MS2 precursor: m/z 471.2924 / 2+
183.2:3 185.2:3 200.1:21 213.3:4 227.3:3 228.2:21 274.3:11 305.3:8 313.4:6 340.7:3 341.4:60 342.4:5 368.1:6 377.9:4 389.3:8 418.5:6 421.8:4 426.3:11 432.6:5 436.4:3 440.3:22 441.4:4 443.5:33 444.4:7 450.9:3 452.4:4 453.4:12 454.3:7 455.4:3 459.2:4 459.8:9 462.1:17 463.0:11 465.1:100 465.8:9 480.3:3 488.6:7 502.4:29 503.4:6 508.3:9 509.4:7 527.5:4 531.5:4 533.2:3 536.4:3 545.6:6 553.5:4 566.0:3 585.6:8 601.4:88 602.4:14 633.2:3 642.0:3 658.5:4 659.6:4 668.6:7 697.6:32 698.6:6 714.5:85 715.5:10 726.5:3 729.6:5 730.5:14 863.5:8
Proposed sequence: NLIVLDVR, probability 0.99
Elemental formula: C42H76N12O12; Theoretical neutral mass: 940.5706 Da; Backbone bonds with an ion: 5 of 7; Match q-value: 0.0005; Measured neutral mass: 940.570 Da; Residues whose order the peaks leave open: N1-L2, V7-R8
Ions assigned: y5 at 601.4, y6 at 714.5, b3 at 341.4, y4 at 502.4, b4 at 440.3, b2 at 228.2, a2 at 200.1, y5 isotope at 602.4, y2 at 274.3, y6 isotope at 715.5, y3 at 389.3, b6 at 668.6, y4 isotope at 503.4, a3 at 313.4, b5 at 553.5, b4 isotope at 441.4, b5-NH3 at 536.4

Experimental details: Species in the dataset: Bathymodiolus thermophilus and Bathymodiolus azoricus. Sample conditions: material: gill tissue. Peptides were produced with trypsin as the protease. Expect fragment mass errors of up to 0.5 m/z.